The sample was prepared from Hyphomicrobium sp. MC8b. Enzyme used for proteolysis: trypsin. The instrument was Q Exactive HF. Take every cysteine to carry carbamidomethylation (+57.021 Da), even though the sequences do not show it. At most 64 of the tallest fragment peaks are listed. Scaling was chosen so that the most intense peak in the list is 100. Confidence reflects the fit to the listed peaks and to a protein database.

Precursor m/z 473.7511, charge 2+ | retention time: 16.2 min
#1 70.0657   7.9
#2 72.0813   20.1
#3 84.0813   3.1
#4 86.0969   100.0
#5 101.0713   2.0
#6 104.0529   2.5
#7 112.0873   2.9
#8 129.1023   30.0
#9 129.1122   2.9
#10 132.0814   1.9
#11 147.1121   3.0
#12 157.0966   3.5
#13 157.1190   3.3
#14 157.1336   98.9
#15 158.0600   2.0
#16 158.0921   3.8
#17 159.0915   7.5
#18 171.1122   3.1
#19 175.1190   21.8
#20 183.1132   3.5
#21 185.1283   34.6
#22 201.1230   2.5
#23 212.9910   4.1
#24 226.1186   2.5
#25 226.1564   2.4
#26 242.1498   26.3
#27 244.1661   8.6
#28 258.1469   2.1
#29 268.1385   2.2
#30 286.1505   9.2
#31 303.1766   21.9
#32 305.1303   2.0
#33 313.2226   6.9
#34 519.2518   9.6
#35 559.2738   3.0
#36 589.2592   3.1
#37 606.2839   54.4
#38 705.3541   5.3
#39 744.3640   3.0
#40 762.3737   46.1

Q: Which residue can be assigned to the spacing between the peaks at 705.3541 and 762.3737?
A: They sit 57.0196 apart, and that matches glycine (G) (residue mass 57.0215).

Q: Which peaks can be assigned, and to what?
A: y1 at 175.1190, y2 at 303.1766, y4 at 519.2518, y5 at 606.2839, y6 at 705.3541, y7 at 762.3737, b2 at 185.1283, b3 at 242.1498, y1-NH3 at 158.0921, y2-NH3 at 286.1505, y5-NH3 at 589.2592, y7-H2O at 744.3640, a2 at 157.1336, int. GV-CO at 129.1023, int. GV at 157.0966, int. LG at 171.1122, V immonium at 72.0813, L/I immonium at 86.0969, Q immonium at 101.0713, R-NH3 immonium at 112.0873, R immonium at 129.1122

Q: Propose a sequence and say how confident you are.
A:
  ALGVSSEQR | very high

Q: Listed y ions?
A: y1, y2, y4, y5, y6 and y7.

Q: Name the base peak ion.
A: m/z 86.0969 = L/I immonium; the immonium ion of leucine or isoleucine.

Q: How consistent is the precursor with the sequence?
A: The theoretical value, m/z 473.7513, yields a relative error of -0.3 ppm.

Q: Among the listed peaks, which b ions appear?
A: b2 and b3.